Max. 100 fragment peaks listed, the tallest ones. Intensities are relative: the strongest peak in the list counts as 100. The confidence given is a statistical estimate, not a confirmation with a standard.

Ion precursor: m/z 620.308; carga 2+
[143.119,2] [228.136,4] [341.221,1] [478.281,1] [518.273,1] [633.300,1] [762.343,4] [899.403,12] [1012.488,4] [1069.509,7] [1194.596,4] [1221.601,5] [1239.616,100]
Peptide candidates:
1. [+57.0215]-LGIHEDTQNR (0.85)
2. something else (0.15)
Modified residues: carbamidomethylation on the N-terminus
Monoisotopic mass: 1238.6004 Da
Share of listed intensity explained: 94%
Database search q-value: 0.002
Residues whose order the peaks leave open: T7-R10
Marked peaks: 518.273 = y4, 633.300 = y5, 762.343 = y6, 899.403 = y7, 1012.488 = y8, 1069.509 = y9, 228.136 = b2, 341.221 = b3, 478.281 = b4, 143.119 = a1, 1239.616 = precursor

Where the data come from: The analysed material came from Diplonema papillatum. Recorded for this sample: strain: ATCC 50162; material: cells; medium: ocean salt medium with 1% horse serum and 0.04% yeast extract; time: late exponential phase. Proteolysis: trypsin. The instrument in this experiment was LTQ Orbitrap Elite. The peak lists were processed by MaxQuant, which moves fragments of known charge to their 1+ m/z.